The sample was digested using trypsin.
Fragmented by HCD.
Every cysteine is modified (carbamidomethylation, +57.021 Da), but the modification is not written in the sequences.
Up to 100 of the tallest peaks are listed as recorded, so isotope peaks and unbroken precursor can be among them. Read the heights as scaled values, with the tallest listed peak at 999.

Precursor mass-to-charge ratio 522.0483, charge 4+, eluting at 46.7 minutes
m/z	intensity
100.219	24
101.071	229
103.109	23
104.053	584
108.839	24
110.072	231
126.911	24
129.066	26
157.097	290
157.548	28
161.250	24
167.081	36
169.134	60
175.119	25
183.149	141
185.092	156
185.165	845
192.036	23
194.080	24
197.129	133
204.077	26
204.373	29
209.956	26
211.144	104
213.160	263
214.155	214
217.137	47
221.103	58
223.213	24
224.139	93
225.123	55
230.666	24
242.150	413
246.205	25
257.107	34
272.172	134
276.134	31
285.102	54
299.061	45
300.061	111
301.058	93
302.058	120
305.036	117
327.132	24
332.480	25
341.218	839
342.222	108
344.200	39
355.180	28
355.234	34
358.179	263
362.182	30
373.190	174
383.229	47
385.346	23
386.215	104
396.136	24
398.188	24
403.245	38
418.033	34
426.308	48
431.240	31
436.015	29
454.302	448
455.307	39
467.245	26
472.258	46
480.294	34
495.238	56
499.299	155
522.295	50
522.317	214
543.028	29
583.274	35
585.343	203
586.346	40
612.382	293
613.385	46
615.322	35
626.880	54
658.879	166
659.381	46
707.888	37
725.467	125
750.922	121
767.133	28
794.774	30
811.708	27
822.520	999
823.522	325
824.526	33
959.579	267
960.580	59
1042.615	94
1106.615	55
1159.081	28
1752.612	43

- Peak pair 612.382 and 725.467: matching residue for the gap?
  A gap of 113.085 fits leucine or isoleucine (L/I), residue mass 113.084.

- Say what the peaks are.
  * 175.119 = y1
* 272.172 = y2
* 386.215 = y3
* 499.299 = y4
* 612.382 = y5
* 725.467 = y6
* 822.520 = y7
* 959.579 = y8
* 480.294 = y8 2+
* 1106.615 = y9
* 658.879 = y11 2+
* 750.922 = y13 2+
* 213.160 = b2
* 341.218 = b3
* 454.302 = b4
* 585.343 = b5
* 403.245 = y7-NH3 2+
* 1042.615 = y9-CH4SO
* 626.880 = y11-CH4SO 2+
* 185.165 = a2
* 426.308 = a4
* 157.097 = internal PS-CO
* 167.081 = internal PS-H2O
* 183.149 = internal PI-CO
* 185.092 = internal PS
* 211.144 = internal PI
* 214.155 = internal IQ-CO
* 242.150 = internal IQ
* 257.107 = internal M[Oxidation]H-CO
* 285.102 = internal M[Oxidation]H
* 355.234 = internal IQL
* 358.179 = internal PIM[Oxidation]
* 373.190 = internal QLM
* 398.188 = internal IM[Oxidation]H
* 495.238 = internal PIM[Oxidation]H
* 101.071 = Imm-Q
* 104.053 = Imm-M
* 110.072 = Imm-H
* 342.222 = b3 13C
* 455.307 = b4 13C
* 586.346 = b5 13C
* 613.385 = y5 13C
* 659.381 = y11 2+ 13C
* 823.522 = y7 13C
* 824.526 = y7 13C2
* 960.580 = y8 13C

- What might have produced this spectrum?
  VIQLMPSPIM[Oxidation]HPLILNPR
Estimated probability: 99%

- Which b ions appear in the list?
  b2, b3, b4 and b5.

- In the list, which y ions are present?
  y1, y2, y3, y4, y5, y6, y7, y8, y9, y11 and y13.

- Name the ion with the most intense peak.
  m/z 822.520 corresponds to y7, i.e. the last 7 residues (PLILNPR), charge 1+.